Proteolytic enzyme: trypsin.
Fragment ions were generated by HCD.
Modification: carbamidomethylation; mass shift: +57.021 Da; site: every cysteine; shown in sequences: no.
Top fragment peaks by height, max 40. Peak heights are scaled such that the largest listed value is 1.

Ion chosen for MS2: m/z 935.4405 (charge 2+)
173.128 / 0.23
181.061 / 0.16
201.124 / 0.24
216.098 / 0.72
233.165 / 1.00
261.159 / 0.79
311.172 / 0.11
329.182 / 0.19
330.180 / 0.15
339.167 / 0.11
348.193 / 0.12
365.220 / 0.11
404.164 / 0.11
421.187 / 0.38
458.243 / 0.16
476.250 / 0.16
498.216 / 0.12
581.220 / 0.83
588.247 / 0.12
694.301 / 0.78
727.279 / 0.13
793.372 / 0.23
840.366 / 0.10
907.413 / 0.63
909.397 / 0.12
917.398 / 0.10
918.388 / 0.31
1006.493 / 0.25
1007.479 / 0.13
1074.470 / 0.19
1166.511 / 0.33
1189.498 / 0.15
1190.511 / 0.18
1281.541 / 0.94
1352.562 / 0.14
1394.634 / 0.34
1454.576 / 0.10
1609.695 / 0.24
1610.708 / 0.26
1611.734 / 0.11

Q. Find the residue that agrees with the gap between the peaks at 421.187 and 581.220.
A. The residue mass of cysteine (C) with carbamidomethylation is 160.031, which matches the gap of 160.033.

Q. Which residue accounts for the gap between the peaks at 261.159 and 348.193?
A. The residue matching the gap of 87.034 is serine (S), residue mass 87.032.

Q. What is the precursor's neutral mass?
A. The calculation (m/z − 1.00728) × 2 returns 1868.866 Da.

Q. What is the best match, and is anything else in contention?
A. FLSQIDCVNVLCCNK (near certain)

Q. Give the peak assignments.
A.
173.128: int. LS-CO
201.124: int. LS
216.098: int. SQ
233.165: a2
261.159: b2
311.172: int. LSQ-H2O
329.182: int. LSQ
330.180: b3-H2O
348.193: b3
404.164: y3-NH3
421.187: y3
458.243: b4-H2O
476.250: b4
581.220: y4
694.301: y5
793.372: y6
907.413: y7
1006.493: y8
1166.511: y9
1281.541: y10
1394.634: y11
1609.695: b13
1610.708: b13 M+1

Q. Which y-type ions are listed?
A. y3, y4, y5, y6, y7, y8, y9, y10 and y11.

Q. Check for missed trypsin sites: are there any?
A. None.

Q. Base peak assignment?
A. Peak m/z 233.165 -> a2: the first 2 residues (FL), charge 1+, minus CO.

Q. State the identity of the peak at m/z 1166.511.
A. The m/z 1166.511 peak is y9, meaning the last 9 residues (CVNVLCCNK), charge 1+.